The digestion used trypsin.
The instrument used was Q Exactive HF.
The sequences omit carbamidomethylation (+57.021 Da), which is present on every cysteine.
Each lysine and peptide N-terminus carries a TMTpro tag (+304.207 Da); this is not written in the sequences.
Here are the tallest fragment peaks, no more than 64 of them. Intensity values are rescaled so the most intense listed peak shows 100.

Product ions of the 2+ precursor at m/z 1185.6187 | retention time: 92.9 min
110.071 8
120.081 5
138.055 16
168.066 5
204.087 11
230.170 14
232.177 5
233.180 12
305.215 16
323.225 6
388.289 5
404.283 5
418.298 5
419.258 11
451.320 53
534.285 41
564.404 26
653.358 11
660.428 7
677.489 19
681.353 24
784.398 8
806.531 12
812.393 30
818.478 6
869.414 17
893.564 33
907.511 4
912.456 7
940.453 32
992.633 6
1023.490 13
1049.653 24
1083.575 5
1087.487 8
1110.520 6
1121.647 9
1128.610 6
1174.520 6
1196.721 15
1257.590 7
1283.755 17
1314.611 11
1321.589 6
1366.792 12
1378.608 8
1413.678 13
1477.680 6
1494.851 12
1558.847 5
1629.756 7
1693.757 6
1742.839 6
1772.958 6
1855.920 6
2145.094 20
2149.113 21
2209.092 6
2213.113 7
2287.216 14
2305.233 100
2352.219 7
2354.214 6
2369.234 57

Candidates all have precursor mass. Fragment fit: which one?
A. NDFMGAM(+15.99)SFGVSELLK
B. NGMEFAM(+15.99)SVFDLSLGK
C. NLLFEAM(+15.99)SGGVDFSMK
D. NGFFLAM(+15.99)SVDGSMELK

A, NDFMGAM(+15.99)SFGVSELLK. Matched b and y ions per candidate: 22 for A, 2 for B, 2 for C and 4 for D.

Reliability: firm
Fragment matches:
451.320,y1
534.285,b2
893.564,y5
940.453,b6
812.393,b4
564.404,y2
681.353,b3
1049.653,y7
677.489,y3
869.414,b5
1283.755,y9
305.215,whole tag
1196.721,y8
1413.678,b11-64
1023.490,b7-64
1366.792,y10-64
1494.851,y12-64
806.531,y4
1314.611,b10-64
419.258,b1
653.358,a3
1087.487,b7
784.398,a4
1378.608,b10
1257.590,b9-64
912.456,a6
1629.756,b13-64
1855.920,b15-64
1742.839,b14-64
992.633,y6
1110.520,b8-64
1772.958,y14-64
1174.520,b8
1477.680,b11
1321.589,b9
1693.757,b13
1558.847,y12
120.081,imm F